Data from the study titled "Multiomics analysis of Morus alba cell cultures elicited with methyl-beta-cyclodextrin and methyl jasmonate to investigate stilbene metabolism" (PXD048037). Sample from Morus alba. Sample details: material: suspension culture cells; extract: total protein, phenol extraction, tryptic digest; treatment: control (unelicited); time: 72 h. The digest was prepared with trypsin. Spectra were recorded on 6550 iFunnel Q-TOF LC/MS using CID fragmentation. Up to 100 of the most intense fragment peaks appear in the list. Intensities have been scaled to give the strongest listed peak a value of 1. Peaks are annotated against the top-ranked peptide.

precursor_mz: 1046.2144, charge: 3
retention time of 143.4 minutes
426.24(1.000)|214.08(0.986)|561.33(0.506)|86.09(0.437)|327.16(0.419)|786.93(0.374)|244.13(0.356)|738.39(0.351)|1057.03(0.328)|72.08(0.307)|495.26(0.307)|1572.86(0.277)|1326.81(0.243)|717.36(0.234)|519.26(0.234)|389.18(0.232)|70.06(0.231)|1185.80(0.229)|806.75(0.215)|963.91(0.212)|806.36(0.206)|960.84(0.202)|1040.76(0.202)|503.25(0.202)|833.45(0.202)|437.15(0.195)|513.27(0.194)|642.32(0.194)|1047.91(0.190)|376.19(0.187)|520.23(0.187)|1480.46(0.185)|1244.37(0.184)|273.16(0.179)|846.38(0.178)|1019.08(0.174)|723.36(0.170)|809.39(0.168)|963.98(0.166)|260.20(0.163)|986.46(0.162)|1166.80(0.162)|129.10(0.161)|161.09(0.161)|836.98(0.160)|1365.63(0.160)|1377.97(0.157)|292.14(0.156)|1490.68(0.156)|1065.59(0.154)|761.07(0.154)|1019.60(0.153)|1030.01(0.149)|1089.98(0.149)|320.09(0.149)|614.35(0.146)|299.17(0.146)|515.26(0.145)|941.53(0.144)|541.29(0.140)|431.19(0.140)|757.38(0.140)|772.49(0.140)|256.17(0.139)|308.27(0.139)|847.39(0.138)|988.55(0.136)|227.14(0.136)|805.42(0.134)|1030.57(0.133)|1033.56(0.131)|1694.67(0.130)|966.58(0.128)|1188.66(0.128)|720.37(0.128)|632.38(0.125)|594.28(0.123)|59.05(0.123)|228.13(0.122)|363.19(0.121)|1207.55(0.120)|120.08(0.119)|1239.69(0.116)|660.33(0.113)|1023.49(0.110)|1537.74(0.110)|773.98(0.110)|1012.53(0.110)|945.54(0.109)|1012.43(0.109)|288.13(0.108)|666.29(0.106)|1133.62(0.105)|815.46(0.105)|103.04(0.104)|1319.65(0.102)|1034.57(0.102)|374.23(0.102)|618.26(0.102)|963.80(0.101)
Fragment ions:
y2	260.20
y5	561.33
y6	632.38
y9	945.54
y12	1188.66
y16	1572.86
y16^2	786.93
b2	214.08
b3	327.16
b4	426.24
b5	513.27
b6	660.33
b7	717.36
y1-18	129.10
b5-18	495.26
b6-18	642.32
a3	299.17
int(VSG)	244.13
int(PTVSGV)	541.29
Imm-V	72.08
Imm-L/I	86.09
Imm-F	120.08
Best candidate: [+27.9949]-GQIVSFGEMLIDFVPTVSGVSLAEAPGFLK
Match confidence: tentative
Observed mass: 3135.621 Da